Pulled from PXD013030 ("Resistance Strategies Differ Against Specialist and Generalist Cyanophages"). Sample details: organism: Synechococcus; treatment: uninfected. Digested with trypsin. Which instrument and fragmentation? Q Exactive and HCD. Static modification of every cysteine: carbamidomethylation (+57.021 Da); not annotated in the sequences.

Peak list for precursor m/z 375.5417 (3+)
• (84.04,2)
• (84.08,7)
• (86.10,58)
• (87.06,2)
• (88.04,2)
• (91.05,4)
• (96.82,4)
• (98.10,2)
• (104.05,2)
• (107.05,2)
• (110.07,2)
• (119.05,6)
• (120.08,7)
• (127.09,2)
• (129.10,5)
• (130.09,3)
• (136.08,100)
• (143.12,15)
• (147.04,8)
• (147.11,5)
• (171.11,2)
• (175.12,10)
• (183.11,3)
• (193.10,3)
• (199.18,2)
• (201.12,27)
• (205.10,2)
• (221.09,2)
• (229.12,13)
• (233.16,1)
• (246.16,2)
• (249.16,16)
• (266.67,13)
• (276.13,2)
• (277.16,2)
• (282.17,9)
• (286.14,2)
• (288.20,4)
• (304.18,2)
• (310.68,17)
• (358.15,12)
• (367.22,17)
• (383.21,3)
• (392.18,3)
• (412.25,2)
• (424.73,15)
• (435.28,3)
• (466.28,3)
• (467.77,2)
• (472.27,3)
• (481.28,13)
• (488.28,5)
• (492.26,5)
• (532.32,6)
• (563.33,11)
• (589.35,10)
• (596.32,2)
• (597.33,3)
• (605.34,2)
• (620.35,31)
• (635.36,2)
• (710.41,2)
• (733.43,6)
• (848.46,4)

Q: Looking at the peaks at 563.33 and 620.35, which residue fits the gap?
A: The peaks are 57.02 apart, matching glycine (G) with residue mass 57.02.

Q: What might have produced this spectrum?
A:
#1 YLDLGPYRK - firm

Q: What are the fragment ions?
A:
84.08 immonium K-17
86.10 immonium L/I
88.04 immonium D
129.10 y1-18
130.09 y1-17
136.08 immonium Y
143.12 int LG-28
147.11 y1
171.11 int LG
201.12 int LD-28
229.12 int LD
249.16 a2
277.16 b2
282.17 y4^2+
286.14 int DLG
310.68 y5^2+
367.22 y6^2+
392.18 b3
424.73 y7^2+
466.28 y3
472.27 y8-18^2+
481.28 y8^2+
563.33 y4
620.35 y5
733.43 y6
848.46 y7